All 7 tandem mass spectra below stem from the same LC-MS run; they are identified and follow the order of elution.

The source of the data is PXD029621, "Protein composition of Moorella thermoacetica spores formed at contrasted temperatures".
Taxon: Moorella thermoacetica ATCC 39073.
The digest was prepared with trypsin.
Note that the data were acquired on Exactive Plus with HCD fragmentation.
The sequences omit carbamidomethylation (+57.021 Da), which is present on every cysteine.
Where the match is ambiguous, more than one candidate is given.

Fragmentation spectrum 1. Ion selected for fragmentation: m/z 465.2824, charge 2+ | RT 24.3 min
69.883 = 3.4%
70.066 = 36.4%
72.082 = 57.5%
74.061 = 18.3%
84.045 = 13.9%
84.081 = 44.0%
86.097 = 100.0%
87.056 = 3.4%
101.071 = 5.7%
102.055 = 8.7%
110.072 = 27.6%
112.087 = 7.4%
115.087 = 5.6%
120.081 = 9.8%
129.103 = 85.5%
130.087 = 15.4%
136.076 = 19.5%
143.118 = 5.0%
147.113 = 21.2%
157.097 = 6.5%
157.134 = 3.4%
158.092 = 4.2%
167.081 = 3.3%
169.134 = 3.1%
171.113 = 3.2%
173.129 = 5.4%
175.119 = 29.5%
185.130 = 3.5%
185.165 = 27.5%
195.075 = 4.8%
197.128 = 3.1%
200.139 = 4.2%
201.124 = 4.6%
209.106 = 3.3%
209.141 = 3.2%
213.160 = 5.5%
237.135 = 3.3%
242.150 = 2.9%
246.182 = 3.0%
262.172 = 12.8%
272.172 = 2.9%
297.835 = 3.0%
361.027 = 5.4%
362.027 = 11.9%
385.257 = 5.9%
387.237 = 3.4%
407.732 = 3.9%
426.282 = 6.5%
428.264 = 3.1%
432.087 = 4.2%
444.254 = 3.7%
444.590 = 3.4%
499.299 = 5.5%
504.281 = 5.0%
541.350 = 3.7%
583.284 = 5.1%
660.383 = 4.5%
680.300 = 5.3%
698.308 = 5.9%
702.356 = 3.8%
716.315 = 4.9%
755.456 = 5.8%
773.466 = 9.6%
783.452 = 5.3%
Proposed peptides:
1. GVIRPPYK, very high
Fragment assignments: 70.066 immonium P, 72.082 immonium V, 84.081 immonium K-NH3, 86.097 immonium L/I, 112.087 immonium R-NH3, 129.103 a2+, 130.087 y1-NH3+, 136.076 immonium Y, 147.113 y1+, 157.097 b2+, 185.165 internal-VI-CO, 213.160 internal-VI, 262.172 b5++, 387.237 y6++, 426.282 b4+, 504.281 y4+, 660.383 y5+, 755.456 a7+, 773.466 y6+, 783.452 b7+

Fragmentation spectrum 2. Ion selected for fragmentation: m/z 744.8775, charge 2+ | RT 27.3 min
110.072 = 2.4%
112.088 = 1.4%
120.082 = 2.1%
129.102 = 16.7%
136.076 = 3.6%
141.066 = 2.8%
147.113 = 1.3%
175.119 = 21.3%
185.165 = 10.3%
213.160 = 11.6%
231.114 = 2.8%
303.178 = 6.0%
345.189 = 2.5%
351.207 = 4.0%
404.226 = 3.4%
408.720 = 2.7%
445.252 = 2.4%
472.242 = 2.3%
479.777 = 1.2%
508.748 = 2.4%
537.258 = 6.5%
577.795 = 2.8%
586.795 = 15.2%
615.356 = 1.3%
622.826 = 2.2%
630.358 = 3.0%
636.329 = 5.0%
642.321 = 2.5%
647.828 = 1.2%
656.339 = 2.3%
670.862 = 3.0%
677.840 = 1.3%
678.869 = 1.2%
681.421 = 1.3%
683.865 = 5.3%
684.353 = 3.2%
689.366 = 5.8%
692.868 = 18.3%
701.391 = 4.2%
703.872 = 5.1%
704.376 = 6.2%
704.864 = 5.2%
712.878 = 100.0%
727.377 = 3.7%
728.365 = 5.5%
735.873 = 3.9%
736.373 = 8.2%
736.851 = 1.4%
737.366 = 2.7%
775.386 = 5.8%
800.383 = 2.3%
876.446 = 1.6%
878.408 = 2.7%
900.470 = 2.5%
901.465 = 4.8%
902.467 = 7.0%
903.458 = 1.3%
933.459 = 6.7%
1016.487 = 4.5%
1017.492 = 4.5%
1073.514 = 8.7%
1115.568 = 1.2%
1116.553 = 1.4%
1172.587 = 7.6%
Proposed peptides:
1. LPM(ox)EVVDRETQR, high
Fragment assignments: 112.088 immonium R-NH3, 175.119 y1+, 303.178 y2+, 404.226 y3+, 689.366 y5+, 712.878 precursor-CH4SO++, 735.873 precursor-H2O++, 736.373 precursor-NH3++, 800.383 b7+, 903.458 y7+

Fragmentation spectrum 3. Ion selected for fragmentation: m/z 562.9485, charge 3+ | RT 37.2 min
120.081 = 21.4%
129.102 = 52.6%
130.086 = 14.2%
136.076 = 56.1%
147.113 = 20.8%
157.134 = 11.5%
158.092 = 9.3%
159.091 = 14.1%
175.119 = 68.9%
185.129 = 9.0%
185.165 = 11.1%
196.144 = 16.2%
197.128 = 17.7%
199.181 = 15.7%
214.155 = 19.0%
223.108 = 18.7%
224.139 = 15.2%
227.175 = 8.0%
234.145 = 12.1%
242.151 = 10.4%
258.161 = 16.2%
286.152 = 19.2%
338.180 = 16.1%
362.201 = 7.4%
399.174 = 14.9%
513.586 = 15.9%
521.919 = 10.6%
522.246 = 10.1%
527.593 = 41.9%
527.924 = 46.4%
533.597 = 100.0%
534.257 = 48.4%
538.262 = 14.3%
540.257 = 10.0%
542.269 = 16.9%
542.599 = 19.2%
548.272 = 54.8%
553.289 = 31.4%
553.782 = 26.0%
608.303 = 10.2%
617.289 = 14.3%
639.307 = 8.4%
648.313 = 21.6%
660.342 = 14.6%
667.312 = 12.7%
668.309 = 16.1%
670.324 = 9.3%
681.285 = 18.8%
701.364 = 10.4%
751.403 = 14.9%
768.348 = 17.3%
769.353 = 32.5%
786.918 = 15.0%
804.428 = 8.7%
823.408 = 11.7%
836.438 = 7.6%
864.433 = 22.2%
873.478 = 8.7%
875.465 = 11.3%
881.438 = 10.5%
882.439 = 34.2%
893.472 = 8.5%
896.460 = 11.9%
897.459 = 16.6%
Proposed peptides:
1. IVHEELTALM(ox)GGGESK, high
Fragment assignments: 129.102 y1-H2O+, 130.086 y1-NH3+, 147.113 y1+, 185.165 a2+, 234.145 y2+, 608.303 b5+, 617.289 y7-CH4SO+, 681.285 y7+, 804.428 b7-H2O+, 875.465 b8-H2O+, 893.472 b8+

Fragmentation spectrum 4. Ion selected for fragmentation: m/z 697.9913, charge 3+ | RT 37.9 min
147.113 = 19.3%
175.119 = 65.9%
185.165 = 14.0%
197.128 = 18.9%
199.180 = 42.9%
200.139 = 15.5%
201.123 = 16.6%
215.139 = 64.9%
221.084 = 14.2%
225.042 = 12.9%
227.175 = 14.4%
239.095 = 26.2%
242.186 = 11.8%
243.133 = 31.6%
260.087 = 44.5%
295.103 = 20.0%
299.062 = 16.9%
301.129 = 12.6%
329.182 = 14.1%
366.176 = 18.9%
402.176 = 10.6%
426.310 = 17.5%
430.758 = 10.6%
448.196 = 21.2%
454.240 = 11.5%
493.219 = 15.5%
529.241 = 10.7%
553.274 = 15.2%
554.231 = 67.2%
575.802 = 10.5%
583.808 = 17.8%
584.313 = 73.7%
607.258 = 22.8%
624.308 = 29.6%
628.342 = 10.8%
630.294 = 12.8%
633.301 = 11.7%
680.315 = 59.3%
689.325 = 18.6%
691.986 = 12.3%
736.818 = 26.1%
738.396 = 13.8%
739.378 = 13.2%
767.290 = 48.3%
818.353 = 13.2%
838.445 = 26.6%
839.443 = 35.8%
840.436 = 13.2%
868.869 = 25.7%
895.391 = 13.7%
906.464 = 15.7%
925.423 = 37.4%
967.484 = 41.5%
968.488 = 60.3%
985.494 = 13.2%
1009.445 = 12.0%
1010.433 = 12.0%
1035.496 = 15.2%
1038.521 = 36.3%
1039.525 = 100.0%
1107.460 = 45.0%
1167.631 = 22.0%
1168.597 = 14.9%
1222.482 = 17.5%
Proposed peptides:
1. ELLTYHIDPDKCNGCTR, very high
Fragment assignments: 175.119 y1+, 215.139 a2+, 243.133 b2+, 366.176 internal-HID, 402.176 internal-TYH, 448.196 y7++, 493.219 y4+, 529.241 internal-YHID, 554.231 y9++, 607.258 y5+, 691.986 precursor-H2O+++, 736.818 y12++, 739.378 b6-H2O+, 767.290 y6+, 818.353 y13++, 868.869 y14++, 895.391 y7+, 925.423 y15++, 967.484 b8-H2O+, 985.494 b8+, 1107.460 y9+, 1222.482 y10+
Looks chimeric with: LLKAETLAGSYAR (2+), giving 227.175 b2+, 426.310 b4+, 553.274 y5+, 624.308 y6+, 838.445 y8+, 1038.521 y10+

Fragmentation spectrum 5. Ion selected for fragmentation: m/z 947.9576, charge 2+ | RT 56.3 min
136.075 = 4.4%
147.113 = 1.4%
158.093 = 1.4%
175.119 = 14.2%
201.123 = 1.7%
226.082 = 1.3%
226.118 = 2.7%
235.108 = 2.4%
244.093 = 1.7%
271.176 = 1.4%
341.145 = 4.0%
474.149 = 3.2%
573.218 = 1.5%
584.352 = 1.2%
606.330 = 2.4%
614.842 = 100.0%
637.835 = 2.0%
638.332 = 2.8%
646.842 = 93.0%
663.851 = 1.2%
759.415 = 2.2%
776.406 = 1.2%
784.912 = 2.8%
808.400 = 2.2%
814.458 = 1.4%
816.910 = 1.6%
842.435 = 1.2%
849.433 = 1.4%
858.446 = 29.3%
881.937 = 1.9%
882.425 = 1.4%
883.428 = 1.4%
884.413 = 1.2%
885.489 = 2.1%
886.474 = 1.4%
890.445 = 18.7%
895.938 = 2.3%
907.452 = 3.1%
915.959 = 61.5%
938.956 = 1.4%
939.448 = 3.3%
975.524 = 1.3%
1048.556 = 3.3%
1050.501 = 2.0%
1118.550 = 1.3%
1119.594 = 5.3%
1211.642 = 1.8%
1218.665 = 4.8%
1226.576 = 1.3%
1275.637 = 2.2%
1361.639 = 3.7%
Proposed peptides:
1. DFPQDPREQLYM(ox)AIR, high
Fragment assignments: 136.075 immonium Y, 158.093 y1-NH3+, 175.119 y1+, 235.108 a2+, 271.176 y2-NH3+, 341.145 internal-PQD, 614.842 y10-CH4SO++, 637.835 y10-H2O++, 638.332 y10-NH3++, 646.842 y10++, 784.912 y13-CH4SO++, 808.400 y13-NH3++, 816.910 y13++, 858.446 y14-CH4SO++, 881.937 y14-NH3++, 890.445 y14++, 915.959 precursor-CH4SO++, 938.956 precursor-H2O++, 939.448 precursor-NH3++, 975.524 y8-CH4SO+, 1226.576 b10+

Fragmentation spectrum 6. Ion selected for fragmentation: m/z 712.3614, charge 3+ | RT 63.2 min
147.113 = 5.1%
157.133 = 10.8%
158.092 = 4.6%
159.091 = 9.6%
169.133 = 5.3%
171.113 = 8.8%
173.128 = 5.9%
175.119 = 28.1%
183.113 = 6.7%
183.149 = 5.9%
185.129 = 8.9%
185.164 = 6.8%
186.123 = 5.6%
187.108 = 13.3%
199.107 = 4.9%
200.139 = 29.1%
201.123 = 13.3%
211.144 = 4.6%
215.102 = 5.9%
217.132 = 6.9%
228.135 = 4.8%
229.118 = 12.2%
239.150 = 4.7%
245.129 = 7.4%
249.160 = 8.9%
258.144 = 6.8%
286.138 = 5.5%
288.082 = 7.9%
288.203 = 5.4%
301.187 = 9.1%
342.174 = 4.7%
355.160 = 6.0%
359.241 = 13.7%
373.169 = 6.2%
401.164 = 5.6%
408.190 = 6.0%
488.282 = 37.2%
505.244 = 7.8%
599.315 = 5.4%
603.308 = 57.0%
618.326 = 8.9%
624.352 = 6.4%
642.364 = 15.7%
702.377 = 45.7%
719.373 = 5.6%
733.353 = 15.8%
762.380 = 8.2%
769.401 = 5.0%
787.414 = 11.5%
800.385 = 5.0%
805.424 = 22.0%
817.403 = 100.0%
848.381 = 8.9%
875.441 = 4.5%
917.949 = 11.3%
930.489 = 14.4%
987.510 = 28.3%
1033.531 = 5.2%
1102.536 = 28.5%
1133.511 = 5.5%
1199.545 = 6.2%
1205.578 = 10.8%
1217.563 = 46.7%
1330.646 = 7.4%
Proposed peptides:
1. AKTPPFYIDDGIDVDEALR, very high
Fragment assignments: 157.133 internal-AL-CO, 158.092 y1-NH3+, 171.113 internal-GI, 175.119 y1+, 183.113 b2-NH3+, 185.129 internal-AL, 187.108 internal-DV-CO, 199.107 internal-TP, 200.139 b2+, 201.123 internal-ID-CO, 215.102 internal-DV, 217.132 internal-PF-CO, 229.118 internal-ID, 245.129 internal-PF, 286.138 internal-DGI, 288.082 internal-DDG, 288.203 y2+, 301.187 b3+, 359.241 y3+, 401.164 internal-IDDG, 408.190 internal-PFY, 488.282 y4+, 505.244 internal-PPFY, 603.308 y5+, 618.326 internal-PPFYI, 624.352 b6-H2O+, 642.364 b6+, 702.377 y6+, 733.353 internal-PPFYID, 787.414 b7-H2O+, 800.385 y7-NH3+, 805.424 b7+, 817.403 y7+, 917.949 y16++, 930.489 y8+, 987.510 y9+, 1033.531 b9+, 1102.536 y10+, 1199.545 y11-H2O+, 1205.578 b11+, 1217.563 y11+, 1330.646 y12+

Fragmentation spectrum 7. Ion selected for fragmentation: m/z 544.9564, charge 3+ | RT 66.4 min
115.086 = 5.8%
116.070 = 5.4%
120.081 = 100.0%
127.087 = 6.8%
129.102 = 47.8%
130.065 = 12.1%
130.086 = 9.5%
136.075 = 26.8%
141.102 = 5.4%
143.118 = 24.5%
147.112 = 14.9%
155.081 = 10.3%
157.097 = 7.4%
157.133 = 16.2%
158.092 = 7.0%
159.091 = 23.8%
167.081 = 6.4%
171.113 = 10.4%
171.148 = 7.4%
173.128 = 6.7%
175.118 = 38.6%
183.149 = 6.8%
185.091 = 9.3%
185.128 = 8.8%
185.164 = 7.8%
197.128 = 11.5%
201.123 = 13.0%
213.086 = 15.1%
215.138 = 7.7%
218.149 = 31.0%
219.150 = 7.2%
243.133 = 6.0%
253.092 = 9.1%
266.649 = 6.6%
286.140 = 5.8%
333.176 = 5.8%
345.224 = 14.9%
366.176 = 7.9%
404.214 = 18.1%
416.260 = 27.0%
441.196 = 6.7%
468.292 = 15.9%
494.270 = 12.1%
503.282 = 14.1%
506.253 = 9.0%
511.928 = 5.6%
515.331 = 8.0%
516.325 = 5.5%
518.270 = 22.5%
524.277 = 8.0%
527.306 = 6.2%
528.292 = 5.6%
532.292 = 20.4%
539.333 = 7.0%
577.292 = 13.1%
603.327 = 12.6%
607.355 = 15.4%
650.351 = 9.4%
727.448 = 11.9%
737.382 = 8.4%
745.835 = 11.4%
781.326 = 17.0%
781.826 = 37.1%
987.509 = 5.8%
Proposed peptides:
1. ALFNSLPEALATTER, high
Fragment assignments: 120.081 immonium F, 157.133 a2+, 158.092 y1-NH3+, 175.118 y1+, 185.128 b2+, 506.253 y4+, 577.292 y5+, 987.509 y9+